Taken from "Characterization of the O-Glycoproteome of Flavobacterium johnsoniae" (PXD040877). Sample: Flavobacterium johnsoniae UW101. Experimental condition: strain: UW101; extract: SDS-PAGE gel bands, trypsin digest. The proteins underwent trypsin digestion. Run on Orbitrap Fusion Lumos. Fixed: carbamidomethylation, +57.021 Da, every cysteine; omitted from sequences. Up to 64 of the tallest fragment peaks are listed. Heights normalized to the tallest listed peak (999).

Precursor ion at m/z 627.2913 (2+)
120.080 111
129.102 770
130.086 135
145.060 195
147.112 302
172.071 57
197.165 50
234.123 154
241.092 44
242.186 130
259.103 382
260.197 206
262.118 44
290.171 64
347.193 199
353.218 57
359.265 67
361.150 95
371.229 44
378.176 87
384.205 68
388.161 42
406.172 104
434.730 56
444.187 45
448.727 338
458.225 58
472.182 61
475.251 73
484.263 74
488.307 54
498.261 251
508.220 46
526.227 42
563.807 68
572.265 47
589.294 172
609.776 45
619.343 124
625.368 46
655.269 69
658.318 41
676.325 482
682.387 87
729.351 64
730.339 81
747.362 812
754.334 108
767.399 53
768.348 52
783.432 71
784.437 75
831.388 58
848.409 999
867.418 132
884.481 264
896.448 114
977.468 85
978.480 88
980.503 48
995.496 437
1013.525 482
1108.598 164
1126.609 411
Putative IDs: {"SGNFTASNQGE(+14.02)K": 0.90}
PTMs: methylation on E11
Formula: C51H80N16O21
Monoisotopic mass: 1252.5684 Da
Error: -0.3 ppm
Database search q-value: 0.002
Measured neutral mass: 1252.568 Da
Order not shown by the fragments: S1-G2
Fragment annotation: 848.41 y8, 747.36 y7, 129.10 y1-H2O, 676.33 y6, 259.10 b3, 147.11 y1, 347.19 y3, 145.06 b2, 589.29 y5, 234.12 internal NF-CO, 130.09 y1-NH3, 120.08 immonium F, 406.17 b4, 978.48 y9-H2O M+1, 378.18 a4, 977.47 y9-H2O, 730.34 y7-NH3, 475.25 y4, 729.35 y7-H2O, 290.17 y2, 458.23 y4-NH3, 831.39 y8-NH3, 172.07 internal GN, 572.27 y5-NH3, 241.09 b3-H2O, 262.12 internal NF, 388.16 b4-H2O, 658.32 y6-H2O